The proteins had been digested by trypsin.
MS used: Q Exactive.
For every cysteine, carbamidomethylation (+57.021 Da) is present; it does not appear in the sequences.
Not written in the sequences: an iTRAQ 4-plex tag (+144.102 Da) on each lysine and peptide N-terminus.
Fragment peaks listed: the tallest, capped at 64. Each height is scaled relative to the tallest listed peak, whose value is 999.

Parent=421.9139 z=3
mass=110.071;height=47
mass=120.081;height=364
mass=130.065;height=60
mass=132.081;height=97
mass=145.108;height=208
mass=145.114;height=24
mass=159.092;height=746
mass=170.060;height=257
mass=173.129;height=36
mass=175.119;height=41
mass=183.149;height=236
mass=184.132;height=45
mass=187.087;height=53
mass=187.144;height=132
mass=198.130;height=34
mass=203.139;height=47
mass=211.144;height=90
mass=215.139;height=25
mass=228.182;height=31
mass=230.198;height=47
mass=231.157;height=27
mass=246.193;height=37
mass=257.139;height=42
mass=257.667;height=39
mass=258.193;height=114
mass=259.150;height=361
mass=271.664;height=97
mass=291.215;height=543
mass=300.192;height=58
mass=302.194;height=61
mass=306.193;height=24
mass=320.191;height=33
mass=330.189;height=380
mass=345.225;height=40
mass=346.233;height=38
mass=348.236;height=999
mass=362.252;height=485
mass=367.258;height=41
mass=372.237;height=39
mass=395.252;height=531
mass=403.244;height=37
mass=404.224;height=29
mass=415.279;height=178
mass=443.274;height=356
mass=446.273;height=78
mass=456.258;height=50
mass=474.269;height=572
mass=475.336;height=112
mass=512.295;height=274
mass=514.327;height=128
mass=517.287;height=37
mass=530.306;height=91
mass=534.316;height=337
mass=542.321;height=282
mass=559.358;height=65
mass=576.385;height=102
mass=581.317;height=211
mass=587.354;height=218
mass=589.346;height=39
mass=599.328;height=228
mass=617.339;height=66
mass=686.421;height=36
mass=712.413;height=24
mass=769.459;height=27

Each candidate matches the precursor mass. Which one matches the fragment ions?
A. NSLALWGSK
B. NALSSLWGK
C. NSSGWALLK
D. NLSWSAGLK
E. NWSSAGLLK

Choice B (NALSSLWGK).

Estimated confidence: confident
What each peak is: 291.22 [y1], 348.24 [y2], 534.32 [y3], 259.15 [b1], 330.19 [b2], 443.27 [b3], 530.31 [b4], 617.34 [b5], 517.29 [y3-NH3], 512.30 [b4-H2O], 599.33 [b5-H2O], 712.41 [b6-H2O], 231.16 [a1], 302.19 [a2], 415.28 [a3], 589.35 [a5], 159.09 [immonium W], 145.11 [intact tag]